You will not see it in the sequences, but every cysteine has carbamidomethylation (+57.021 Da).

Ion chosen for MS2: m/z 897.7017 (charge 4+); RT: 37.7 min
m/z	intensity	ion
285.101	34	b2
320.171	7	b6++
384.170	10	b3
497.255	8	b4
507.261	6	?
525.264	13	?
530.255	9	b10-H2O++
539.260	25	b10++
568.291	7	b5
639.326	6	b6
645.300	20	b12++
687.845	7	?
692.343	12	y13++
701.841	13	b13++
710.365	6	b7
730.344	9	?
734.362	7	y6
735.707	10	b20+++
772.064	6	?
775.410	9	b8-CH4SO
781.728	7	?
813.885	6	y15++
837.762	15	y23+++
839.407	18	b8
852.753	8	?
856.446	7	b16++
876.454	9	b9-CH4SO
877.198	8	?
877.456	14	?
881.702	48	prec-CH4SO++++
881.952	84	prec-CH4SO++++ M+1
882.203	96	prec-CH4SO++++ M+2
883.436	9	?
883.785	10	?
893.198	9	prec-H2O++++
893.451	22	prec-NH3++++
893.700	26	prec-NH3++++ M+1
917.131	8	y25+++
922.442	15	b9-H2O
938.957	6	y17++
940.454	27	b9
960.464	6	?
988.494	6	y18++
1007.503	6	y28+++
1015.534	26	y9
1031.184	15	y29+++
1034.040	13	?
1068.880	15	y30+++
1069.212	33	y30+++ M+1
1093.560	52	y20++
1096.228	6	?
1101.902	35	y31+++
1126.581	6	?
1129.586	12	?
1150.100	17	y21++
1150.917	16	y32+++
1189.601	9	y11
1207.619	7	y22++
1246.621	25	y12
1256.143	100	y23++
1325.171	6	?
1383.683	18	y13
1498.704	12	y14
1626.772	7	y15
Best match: HM(ox)VLAAAETHPDIPIVLHQDHGSSPAICQASIR
Confidence in the match: 99%
Mods: oxidation on M2
Molecular formula: C154H247N47O48S2
Matched intensity: 87%
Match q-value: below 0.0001
Protein match: Fructose-bisphosphate aldolase, chromosomal (cbbAC, Q59100)
Residues the ladder does not order: P14-I15, L17-H18, P25-I27, C28-R33

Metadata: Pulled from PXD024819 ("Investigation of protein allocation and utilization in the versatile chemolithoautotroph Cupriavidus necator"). Sample from Cupriavidus necator H16. Recorded for this sample: strain: H16 (DSM 428); genome: GCA_000009285.2; material: whole cells; setting: chemostat steady state; medium: minimal medium, ammonium limitation (fructose carbon source); dilution rate: 0.20 per hour. Proteins were subjected to digestion with trypsin. Spectra from Q Exactive HF, fragmentation method HCD.